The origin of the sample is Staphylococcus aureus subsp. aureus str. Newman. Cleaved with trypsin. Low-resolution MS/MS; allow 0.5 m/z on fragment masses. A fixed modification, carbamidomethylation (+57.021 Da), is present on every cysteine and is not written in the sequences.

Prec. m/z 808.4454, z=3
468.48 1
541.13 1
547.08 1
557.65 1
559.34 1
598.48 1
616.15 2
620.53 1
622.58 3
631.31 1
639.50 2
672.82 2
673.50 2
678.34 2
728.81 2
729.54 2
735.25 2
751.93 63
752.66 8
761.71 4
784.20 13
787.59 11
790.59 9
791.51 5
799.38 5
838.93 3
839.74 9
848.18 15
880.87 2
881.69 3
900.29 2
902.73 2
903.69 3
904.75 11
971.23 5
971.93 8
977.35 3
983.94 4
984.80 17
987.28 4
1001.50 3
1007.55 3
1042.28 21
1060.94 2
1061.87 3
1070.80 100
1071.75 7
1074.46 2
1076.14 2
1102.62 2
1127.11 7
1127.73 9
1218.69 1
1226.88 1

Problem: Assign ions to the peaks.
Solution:
616.15 b6
622.58 y10^2
729.54 b7
784.20 y13^2
848.18 y14^2
904.75 y15^2 or y7
984.80 y16^2
1042.28 y17^2
1070.80 y18^2
1127.11 y19^2

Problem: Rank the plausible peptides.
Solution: GLIGDCIQPIIEPIK[Label:13C(6)15N(2)]YTTTFK[Label:13C(6)15N(2)]
P(correct): 99%
Not ruled out: -

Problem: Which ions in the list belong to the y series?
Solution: y10, y13, y14, y16, y17, y18 and y19.